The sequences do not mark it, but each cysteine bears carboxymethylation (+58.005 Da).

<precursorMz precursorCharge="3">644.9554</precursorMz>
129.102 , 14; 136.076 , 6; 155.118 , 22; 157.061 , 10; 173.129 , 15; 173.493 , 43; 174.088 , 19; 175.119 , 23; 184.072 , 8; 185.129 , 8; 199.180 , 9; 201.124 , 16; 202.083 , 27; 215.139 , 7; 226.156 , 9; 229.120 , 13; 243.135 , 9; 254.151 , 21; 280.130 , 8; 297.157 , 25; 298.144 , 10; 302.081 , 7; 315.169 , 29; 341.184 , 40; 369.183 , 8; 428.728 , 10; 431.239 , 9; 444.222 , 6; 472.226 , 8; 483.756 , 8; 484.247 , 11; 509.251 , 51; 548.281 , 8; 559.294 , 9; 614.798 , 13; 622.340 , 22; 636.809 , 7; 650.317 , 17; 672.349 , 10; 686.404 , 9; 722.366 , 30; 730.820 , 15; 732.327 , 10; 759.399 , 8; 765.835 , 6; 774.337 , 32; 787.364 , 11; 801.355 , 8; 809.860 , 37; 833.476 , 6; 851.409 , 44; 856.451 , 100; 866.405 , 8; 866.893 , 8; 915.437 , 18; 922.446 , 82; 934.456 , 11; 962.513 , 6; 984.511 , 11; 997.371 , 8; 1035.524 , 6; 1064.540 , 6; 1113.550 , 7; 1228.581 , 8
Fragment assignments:
| m/z | ion |
|---|---|
| 136.076 | imm Y |
| 173.129 | internal SI-CO |
| 174.088 | a2 |
| 175.119 | y1 |
| 184.072 | b2-H2O |
| 185.129 | internal IA |
| 201.124 | internal SI |
| 202.083 | b2 |
| 297.157 | b3-H2O |
| 298.144 | b3-NH3 |
| 315.169 | b3 |
| 369.183 | b4-NH3 |
| 428.728 | y7^2 |
| 484.247 | y8-NH3^2 |
| 509.251 | y4 |
| 548.281 | y9-H2O^2 |
| 614.798 | y10^2 |
| 622.340 | y5 |
| 650.317 | y11^2 |
| 730.820 | y12^2 |
| 732.327 | b14-H2O^2 |
| 759.399 | y6 |
| 765.835 | y13-NH3^2 |
| 774.337 | y13^2 |
| 801.355 | y14-NH3^2 |
| 809.860 | y14^2 |
| 856.451 | y7 |
| 866.405 | y15^2 |
| 984.511 | y8 |
| 1113.550 | y9 |
| 1228.581 | y10 |
Call: NSIASCADEQPHIGNYR, confident, 99%
Mods: only the fixed ones
Formula: C79H121N25O30S
Theoretical neutral mass: 1931.8432 Da
Mass error: +0.6 ppm
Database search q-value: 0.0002
Protein's organism: Homo sapiens
Neutral mass: 1931.844 Da
Order not fixed by the main ion series: N1-S2, G14-Y16

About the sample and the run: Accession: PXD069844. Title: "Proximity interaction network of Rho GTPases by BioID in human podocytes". Organism: Homo sapiens. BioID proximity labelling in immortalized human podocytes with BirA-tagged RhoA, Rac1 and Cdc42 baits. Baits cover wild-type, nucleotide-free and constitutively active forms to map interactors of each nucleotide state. The proteins were cleaved with trypsin. MS used: Orbitrap Fusion.